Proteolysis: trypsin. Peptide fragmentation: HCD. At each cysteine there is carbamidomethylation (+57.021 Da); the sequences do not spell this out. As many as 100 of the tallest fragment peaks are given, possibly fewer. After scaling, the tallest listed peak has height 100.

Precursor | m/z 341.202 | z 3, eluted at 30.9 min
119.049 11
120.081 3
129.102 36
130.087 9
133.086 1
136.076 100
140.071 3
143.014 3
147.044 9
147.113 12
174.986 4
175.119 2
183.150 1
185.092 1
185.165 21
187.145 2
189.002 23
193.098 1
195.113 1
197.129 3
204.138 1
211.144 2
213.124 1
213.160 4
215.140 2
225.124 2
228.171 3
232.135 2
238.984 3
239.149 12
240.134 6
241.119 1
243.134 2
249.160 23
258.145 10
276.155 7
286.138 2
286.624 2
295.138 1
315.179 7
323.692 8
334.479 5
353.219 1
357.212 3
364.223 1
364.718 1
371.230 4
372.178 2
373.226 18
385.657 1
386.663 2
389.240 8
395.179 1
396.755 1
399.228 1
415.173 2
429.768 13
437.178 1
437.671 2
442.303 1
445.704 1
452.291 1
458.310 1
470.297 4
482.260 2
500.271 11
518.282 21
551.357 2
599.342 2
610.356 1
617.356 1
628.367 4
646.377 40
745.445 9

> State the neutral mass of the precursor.
Neutral mass: 1020.584 Da; formula: (m/z − 1.00728) × 3.

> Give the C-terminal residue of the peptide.
Residue: lysine (K).

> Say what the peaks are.
147.113 is y1, 276.155 is y2, 389.240 is y3, 518.282 is y4, 646.377 is y5, 323.692 is y5^2, 745.445 is y6, 373.226 is y6^2, 429.768 is y7^2, 129.102 is y1-18, 130.087 is y1-17, 258.145 is y2-18, 371.230 is y3-18, 500.271 is y4-18, 628.367 is y5-18, 315.179 is y5-17^2, 364.223 is y6-18^2, 364.718 is b6-18^2, 249.160 is a2, 185.165 is internal LV-28, 213.160 is internal LV, 215.140 is internal EI-28, 225.124 is internal EI-18, 228.171 is internal VK, 243.134 is internal EI, 357.212 is internal VKE, 372.178 is internal EIE, 470.297 is internal LVKE, 136.076 is immonium Y

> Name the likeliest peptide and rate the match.
* YLVKEIEK	0.99